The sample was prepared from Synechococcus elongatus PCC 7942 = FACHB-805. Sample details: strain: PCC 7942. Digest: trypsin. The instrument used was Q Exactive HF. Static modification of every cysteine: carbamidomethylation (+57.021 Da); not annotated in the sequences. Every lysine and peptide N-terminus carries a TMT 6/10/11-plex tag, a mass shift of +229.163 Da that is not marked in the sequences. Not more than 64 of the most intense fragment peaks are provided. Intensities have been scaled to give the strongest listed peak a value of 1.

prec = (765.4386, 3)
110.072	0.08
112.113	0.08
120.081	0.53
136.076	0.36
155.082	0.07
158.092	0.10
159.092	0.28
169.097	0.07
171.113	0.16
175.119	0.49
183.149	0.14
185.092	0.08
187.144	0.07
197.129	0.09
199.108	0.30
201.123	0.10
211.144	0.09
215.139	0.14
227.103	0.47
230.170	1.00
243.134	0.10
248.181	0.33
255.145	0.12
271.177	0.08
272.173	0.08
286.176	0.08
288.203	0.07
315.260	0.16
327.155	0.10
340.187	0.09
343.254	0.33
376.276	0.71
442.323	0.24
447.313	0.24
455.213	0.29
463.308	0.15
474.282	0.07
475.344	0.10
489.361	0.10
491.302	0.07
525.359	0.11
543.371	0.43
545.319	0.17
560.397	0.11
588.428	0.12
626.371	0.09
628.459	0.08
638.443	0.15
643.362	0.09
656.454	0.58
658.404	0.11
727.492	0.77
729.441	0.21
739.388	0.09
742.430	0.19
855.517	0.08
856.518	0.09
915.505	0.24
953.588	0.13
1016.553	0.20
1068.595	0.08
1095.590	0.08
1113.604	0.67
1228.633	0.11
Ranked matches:
#1 IVTLAPELDPTGEAIAWLR, 99%
Calculated monoisotopic mass: 2293.2885 Da
Explained intensity: 67%
Bonds covered: 16 of 18
Marked peaks: 158.092: y1-NH3, 159.092: W immonium, 169.097: internal-AP, 171.113: internal-PT-CO, 175.119: y1, 187.144: internal-TL-CO, 197.129: internal-TL-H2O, 199.108: internal-PT, 201.123: internal-VT, 215.139: internal-TL, 227.103: internal-PE, 230.170: cleaved tag, 243.134: internal-EL, 271.177: y2-NH3, 286.176: internal-TLA, 288.203: y2, 315.260: a1, 340.187: internal-PEL, 343.254: b1, 442.323: b2, 455.213: internal-PELD, 474.282: y3, 525.359: b3-H2O, 543.371: b3, 545.319: y4, 628.459: a4, 638.443: b4-H2O, 656.454: b4, 658.404: y5, 727.492: b5, 729.441: y6, 915.505: y8, 953.588: b7, 1016.553: y9, 1095.590: y10-H2O, 1113.604: y10, 1228.633: y11